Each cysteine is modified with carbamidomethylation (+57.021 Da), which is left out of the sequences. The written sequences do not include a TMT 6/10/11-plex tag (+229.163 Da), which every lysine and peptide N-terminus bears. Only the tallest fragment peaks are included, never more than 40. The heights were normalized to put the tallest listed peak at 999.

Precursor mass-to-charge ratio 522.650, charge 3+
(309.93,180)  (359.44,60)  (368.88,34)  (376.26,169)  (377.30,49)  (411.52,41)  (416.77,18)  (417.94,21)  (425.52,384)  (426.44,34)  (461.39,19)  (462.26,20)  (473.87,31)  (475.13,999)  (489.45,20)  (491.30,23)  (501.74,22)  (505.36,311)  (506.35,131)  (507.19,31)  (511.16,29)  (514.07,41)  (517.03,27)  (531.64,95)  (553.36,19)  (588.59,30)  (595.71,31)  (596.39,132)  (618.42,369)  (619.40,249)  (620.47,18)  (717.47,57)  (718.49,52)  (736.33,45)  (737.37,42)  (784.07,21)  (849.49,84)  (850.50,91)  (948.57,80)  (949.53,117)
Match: TYQNLVIEK - firm
Formula: C66[13C]8H122N14[15N]2O20
Bond coverage: 5 of 8
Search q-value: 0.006
From protein: Kinetochore-associated protein 1 (KNTC1, P50748)
Protein positions: 135-143
Organism: Homo sapiens
Measured neutral mass: 1564.928 Da
Order not fixed by the main ion series: T1-N4
Peak annotations:
- b6++, 475.13
- b5++, 425.52
- y3, 618.42
- y2, 505.36
- y3++, 309.93
- y1, 376.26
- y2 isotope, 506.35
- b7++, 531.64
- b5, 849.49
- b6, 948.57
- y4++, 359.44
- y4, 717.47
- y1 isotope, 377.30
- b4, 736.33
- b4++, 368.88

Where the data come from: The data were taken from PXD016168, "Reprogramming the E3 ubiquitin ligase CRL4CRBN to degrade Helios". Organism(s): Homo sapiens. The peptides come from proteins digested with trypsin. Measured on Orbitrap Fusion Lumos (CID). Low-resolution MS/MS; allow 0.5 m/z on fragment masses.